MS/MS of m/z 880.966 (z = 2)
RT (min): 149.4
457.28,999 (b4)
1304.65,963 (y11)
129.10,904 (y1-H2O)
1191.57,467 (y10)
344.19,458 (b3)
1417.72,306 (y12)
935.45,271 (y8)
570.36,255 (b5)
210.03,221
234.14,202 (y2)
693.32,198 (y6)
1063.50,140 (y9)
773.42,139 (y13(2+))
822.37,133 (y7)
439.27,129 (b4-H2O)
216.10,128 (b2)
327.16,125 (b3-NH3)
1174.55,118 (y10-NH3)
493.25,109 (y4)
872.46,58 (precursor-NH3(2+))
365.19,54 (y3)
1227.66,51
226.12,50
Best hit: TNKIIQQLEAEQMSK (possible, 50%) / TNKIIQQIEAEQMSK (possible, 50%)
These differ only by I and L, which have the same mass.

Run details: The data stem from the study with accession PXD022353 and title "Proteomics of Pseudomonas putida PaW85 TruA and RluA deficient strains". organism=Pseudomonas putida KT2440. Sample conditions: strain: PaW85 (KT2440 isogenic); material: whole cells; genotype: rluA deletion; medium: M9 glucose + casamino acids; time: mid-log phase. Enzymatic digestion was performed using trypsin. Instrument for these spectra: LTQ Orbitrap XL.